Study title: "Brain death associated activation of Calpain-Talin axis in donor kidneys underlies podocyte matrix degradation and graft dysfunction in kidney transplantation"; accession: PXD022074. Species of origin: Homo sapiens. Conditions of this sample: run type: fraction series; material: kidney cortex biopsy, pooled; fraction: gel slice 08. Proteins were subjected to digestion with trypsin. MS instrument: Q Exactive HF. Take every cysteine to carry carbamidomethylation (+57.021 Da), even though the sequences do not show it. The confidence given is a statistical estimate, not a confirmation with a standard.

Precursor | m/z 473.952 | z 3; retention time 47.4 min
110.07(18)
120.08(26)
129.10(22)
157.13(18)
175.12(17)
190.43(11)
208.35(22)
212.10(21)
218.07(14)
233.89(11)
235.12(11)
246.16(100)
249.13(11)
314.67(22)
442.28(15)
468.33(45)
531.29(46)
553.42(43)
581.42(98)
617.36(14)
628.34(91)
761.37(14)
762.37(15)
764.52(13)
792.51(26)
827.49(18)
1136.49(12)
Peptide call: VRLVLPNPGLDAR, firm, 99%
Calculated mass: 1418.8358 Da
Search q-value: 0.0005
Measured neutral mass: 1418.834 Da
Order not shown by the fragments: V1-V4, P6-N7, G9-D11
Fragment assignments: 175.12 -> y1+ +R, 246.16 -> y2+ +A, 531.29 -> y5+ +GLD, 628.34 -> y6+ +P, 314.67 -> y6++, 468.33 -> b4+, 581.42 -> b5+ +L, 792.51 -> b7+ +PN, 120.08 -> b2-NH3++, 553.42 -> a5+, 764.52 -> a7+, 212.10 -> int. PN